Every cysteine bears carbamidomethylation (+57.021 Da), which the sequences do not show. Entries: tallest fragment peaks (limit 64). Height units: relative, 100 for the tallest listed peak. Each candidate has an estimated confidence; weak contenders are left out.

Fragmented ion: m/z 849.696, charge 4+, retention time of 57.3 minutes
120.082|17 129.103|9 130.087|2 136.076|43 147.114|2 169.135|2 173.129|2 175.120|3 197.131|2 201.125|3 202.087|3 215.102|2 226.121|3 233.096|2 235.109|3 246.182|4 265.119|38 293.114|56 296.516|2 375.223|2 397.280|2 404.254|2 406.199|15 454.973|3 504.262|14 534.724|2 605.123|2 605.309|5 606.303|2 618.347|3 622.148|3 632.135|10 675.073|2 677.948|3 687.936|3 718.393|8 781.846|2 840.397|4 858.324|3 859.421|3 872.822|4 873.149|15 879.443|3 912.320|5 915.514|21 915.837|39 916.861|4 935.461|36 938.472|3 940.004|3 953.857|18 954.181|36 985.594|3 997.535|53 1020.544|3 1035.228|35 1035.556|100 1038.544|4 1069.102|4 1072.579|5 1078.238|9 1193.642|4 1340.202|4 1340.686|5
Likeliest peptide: YEIMDGAPVRGESIPIRLFLAGYELTPTMR 90%
PTMs: none
Elemental formula: C153H243N39O44S2
Intensity explained: 65%
Species: Homo sapiens
Neutral mass: 3394.755 Da
Order not fixed by the main ion series: G6-A7, P8-G22, Y23-E24, P27-M29
Matched peaks:
175.120,y1
504.262,y4
605.309,y5
718.393,y6
872.822,y23^3
915.514,y25^3
953.857,y26^3
997.535,y27^3
1035.228,y28^3
1078.238,y29^3
293.114,b2
406.199,b3
1193.642,b22^2
265.119,a2
169.135,int(PV-CO)
173.129,int(SI-CO)
197.131,int(PV)
201.125,int(SI)
226.121,int(GAP)
233.096,int(TM)
120.082,imm. F
136.076,imm. Y
1035.556,y28^3 M+1

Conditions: The origin of the sample is Homo sapiens. The protease used was trypsin. MS/MS fragmentation: HCD.